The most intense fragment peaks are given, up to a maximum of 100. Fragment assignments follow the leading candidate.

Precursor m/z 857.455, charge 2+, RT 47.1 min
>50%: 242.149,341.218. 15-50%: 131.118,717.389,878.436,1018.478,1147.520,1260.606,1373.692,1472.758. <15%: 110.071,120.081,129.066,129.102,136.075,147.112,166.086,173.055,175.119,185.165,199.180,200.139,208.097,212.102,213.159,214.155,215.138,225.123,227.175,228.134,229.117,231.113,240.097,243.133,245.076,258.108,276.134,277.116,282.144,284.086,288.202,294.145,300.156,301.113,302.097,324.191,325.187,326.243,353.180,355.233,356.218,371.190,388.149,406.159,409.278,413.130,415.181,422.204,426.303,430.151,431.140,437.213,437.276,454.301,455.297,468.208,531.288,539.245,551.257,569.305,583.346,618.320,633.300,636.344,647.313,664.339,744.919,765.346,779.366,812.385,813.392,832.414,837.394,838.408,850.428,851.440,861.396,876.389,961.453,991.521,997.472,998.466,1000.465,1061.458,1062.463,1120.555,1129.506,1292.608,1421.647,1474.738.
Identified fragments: y1 +R 175.119, y2 +I 288.202, y4 +NE 531.288, y5 +S 618.320, y6 +V 717.389, y7 +D 832.414, y8 +E 961.453, y9 +G 1018.478, y10 +E 1147.520, y11 +L 1260.606, y12 +I 1373.692, y13 +V 1472.758, b2 +LQ 242.149, b3 +V 341.218, b4 +I 454.301, y9-H2O 1000.465, y10-H2O 1129.506, b2-NH3 225.123, b3-NH3 324.191, b4-NH3 437.276, a2 214.155, internal VI-CO 185.165, internal IL-CO 199.180, internal QV-CO 200.139, internal VI 213.159, internal LE-CO 215.138, internal IL 227.175, internal QV 228.134, internal LE 243.133, internal ED 245.076, internal LEG-H2O 282.144, internal GED-H2O 284.086, internal LEG 300.156, internal GED 302.097, internal VIL 326.243, internal ILE 356.218, internal EGED 431.140
Candidate: LQVILEGEDVSNEIR
Reliability: 99%
Explained intensity: 62%
Bonds covered: 12 of 14
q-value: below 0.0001
Order taken from the database: L1-Q2, N12-E13

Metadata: The protease used was trypsin. Instrument: Q Exactive; fragmentation: HCD.